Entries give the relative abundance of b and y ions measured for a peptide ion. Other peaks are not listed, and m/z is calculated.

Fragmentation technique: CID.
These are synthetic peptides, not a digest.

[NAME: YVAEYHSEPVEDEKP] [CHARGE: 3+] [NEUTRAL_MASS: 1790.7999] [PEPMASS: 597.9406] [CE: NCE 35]
187.108 | 0.2 (y3²⁺); 244.166 | 0.4 (y2); 263.139 | 6.7 (b2); 309.142 | 0.1 (y5²⁺); 334.176 | 0.6 (b3)
373.208 | 2.1 (y3); 382.174 | 0.2 (b6²⁺); 407.203 | 3.1 (y7²⁺); 425.690 | 0.2 (b7²⁺); 463.219 | 0.7 (b4)
488.235 | 0.8 (y4); 490.211 | 1.8 (b8²⁺); 515.240 | 0.4 (y9²⁺); 538.738 | 1.5 (b9²⁺); 583.770 | 1.1 (y10²⁺)
588.272 | 2.6 (b10²⁺); 617.278 | 1.6 (y5); 626.282 | 0.1 (b5); 652.793 | 0.7 (b11²⁺); 665.302 | 4.8 (y11²⁺)
710.307 | 2.8 (b12²⁺); 716.346 | 0.4 (y6); 729.823 | 3.5 (y12²⁺); 763.341 | 0.3 (b6); 765.341 | 100.0 (y13²⁺)
774.828 | 0.7 (b13²⁺); 813.399 | 2.6 (y7); 814.876 | 3.9 (y14²⁺); 838.876 | 3.2 (b14²⁺); 850.373 | 0.3 (b7)
942.441 | 0.3 (y8); 979.416 | 2.2 (b8); 1029.474 | 0.6 (y9); 1076.468 | 0.1 (b9); 1166.532 | 0.1 (y10)
1175.537 | 0.3 (b10); 1304.579 | 0.2 (b11); 1329.596 | 0.1 (y11); 1419.606 | 0.1 (b12); 1548.649 | 0.3 (b13)

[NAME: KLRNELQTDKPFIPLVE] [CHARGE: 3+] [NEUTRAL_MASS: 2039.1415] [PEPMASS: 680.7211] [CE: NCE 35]
199.647 | 0.1 (b3²⁺); 242.186 | 0.2 (b2); 247.129 | 6.1 (y2); 256.669 | 0.1 (b4²⁺); 321.190 | 0.1 (b5²⁺)
360.213 | 0.3 (y3); 377.732 | 1.0 (b6²⁺); 398.287 | 0.1 (b3); 441.761 | 2.7 (b7²⁺); 457.266 | 20.7 (y4)
471.787 | 0.1 (y8²⁺); 492.285 | 1.8 (b8²⁺); 512.330 | 0.5 (b4); 529.300 | 0.3 (y9²⁺); 549.799 | 5.6 (b9²⁺)
570.350 | 0.9 (y5); 613.846 | 2.4 (b10²⁺); 641.373 | 1.5 (b5); 662.373 | 2.7 (b11²⁺); 700.395 | 0.3 (y12²⁺)
717.418 | 0.2 (y6); 735.907 | 2.0 (b12²⁺); 754.457 | 1.3 (b6); 764.917 | 0.1 (y13²⁺); 792.449 | 100.0 (b13²⁺)
814.471 | 0.9 (y7); 821.938 | 0.2 (y14²⁺); 840.975 | 4.3 (b14²⁺); 882.516 | 2.5 (b7); 897.517 | 87.7 (b15²⁺)
899.989 | 1.7 (y15²⁺); 942.566 | 0.8 (y8); 947.051 | 67.8 (b16²⁺); 956.531 | 3.6 (y16²⁺); 983.563 | 0.3 (b8)
1057.593 | 0.5 (y9); 1098.590 | 4.2 (b9); 1158.641 | 0.9 (y10); 1226.685 | 0.1 (b10); 1286.699 | 0.1 (y11)
1399.783 | 0.1 (y12); 1470.806 | 0.1 (b12); 1583.890 | 0.1 (b13)

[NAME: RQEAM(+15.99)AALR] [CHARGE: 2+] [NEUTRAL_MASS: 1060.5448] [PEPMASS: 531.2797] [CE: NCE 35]
175.119 | 41.4 (y1); 243.127 | 8.7 (b4²⁺); 288.203 | 46.4 (y2); 289.160 | 3.6 (y5²⁺); 316.645 | 12.0 (b5²⁺)
387.682 | 36.1 (b7²⁺); 414.210 | 26.5 (b3); 430.277 | 5.5 (y4); 453.229 | 100.0 (y8²⁺); 485.247 | 92.6 (b4)
577.313 | 6.1 (y5); 648.350 | 12.7 (y6); 774.356 | 11.3 (b7); 887.440 | 43.8 (b8); 905.451 | 18.1 (y8)